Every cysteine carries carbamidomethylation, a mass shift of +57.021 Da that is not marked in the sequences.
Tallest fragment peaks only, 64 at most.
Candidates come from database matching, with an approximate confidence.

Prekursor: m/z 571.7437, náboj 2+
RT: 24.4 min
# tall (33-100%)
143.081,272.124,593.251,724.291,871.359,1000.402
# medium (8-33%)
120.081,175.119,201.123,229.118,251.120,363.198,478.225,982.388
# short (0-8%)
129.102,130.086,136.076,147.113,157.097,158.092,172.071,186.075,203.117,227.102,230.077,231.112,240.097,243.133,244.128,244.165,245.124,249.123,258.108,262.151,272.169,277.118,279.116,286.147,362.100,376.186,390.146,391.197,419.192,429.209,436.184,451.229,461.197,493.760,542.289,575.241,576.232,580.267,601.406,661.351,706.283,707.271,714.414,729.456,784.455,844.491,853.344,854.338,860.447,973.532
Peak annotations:
175.119  y1 +R
262.151  y2 +S
363.198  y3 +T
478.225  y4 +D
593.251  y5 +D
724.291  y6 +M
871.359  y7 +F
436.184  y7++
1000.402  y8 +E
143.081  b1 +[+43.0058]-V
272.124  b2 +E
419.192  b3 +F
158.092  y1-NH3
245.124  y2-NH3
461.197  y4-NH3
575.241  y5-H2O
706.283  y6-H2O
707.271  y6-NH3
853.344  y7-H2O
854.338  y7-NH3
982.388  y8-H2O
244.128  a2
391.197  a3
249.123  int. EF-CO
251.120  int. FM-CO
277.118  int. EF
279.116  int. FM
362.100  int. MDD
120.081  F immonium
Assignment: [+43.0058]-VEFMDDTSR
Match probability: 0.99
Chemical formula: C46H71N13O19S | Theoretical neutral mass: 1141.4710 Da | Matched intensity: 82% | Bond coverage: 8 of 8 | Protein's organism: Homo sapiens

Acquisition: Source species: Homo sapiens. Sample details: run type: fraction series; strain: HEK293; material: cells; fraction: 03. Protein cleavage by trypsin. Precursors were fragmented using HCD.